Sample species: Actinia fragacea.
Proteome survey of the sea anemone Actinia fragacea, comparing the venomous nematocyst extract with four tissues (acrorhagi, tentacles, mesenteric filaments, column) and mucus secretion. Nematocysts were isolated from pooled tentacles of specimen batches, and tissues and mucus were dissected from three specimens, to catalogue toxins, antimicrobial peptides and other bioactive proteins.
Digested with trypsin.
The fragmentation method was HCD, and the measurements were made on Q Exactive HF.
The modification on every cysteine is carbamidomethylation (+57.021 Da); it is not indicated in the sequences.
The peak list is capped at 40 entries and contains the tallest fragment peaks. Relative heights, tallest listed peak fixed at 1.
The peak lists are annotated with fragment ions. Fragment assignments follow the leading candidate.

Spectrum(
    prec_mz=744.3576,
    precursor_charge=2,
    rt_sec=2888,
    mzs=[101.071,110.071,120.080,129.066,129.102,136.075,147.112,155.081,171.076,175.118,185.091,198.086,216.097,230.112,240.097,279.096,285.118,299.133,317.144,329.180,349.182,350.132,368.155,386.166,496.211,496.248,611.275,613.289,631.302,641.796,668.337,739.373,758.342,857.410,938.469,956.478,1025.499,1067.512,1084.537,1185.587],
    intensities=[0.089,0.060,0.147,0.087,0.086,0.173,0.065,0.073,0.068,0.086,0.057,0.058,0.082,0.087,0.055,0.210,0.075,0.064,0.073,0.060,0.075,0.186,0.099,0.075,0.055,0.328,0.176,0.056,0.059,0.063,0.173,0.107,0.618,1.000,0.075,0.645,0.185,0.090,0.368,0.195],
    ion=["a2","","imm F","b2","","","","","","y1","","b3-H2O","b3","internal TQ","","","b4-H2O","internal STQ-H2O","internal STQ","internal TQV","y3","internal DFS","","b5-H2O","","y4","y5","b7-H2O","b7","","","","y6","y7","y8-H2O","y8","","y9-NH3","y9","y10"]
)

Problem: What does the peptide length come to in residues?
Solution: A total of 14 residues.

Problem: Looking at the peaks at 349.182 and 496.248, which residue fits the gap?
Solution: The peaks are 147.066 apart, matching phenylalanine (F) with residue mass 147.068.

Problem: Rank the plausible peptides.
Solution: AGSSTQVVFDFSSR
Assignment confidence: almost certain, 99%

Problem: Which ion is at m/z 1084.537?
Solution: At m/z 1084.537: y9, corresponding to the last 9 residues (QVVFDFSSR), charge 1+.

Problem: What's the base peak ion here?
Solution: Peak m/z 857.410 -> y7: the last 7 residues (VFDFSSR), charge 1+.